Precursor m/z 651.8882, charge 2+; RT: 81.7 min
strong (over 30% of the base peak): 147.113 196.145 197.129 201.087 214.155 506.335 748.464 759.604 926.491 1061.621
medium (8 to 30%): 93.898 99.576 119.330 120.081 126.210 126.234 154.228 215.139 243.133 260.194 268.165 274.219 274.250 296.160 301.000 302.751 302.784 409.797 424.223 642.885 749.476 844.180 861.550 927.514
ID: QLAEILEFVLK (confidence 99%)
Elemental formula: C62H103N13O17; Theoretical neutral mass: 1301.7595 Da; Mass error: +1.8 ppm; Intensity explained: 53%; Cleavages seen: 6 of 10; Neutral mass: 1301.762 Da; Residues whose order the peaks leave open: Q1-L2, A3-E4, L6-E7, F8-V9
Fragment annotation: y6 (748.464); a2 (214.155); y4 (506.335); y9 (1061.621); internal AE (201.087); b8-H2O (926.491); y1 (147.113); y7 (861.550); y2 (260.194); parent-H2O++ (642.885); internal EI (243.133); b3-NH3 (296.160); internal EI-CO (215.139); immonium F (120.081); b4-H2O (424.223)

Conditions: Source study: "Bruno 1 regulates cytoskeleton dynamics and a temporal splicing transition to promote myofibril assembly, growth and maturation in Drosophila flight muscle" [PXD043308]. organism=Drosophila melanogaster. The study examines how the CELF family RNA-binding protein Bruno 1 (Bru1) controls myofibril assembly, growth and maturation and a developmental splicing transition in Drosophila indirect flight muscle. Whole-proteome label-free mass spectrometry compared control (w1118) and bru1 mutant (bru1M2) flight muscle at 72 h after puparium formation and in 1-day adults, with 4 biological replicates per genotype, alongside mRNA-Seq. Sample conditions: material: flight muscle. Digested with trypsin. Tandem mass spectra were obtained on Q Exactive HF by means of HCD fragmentation.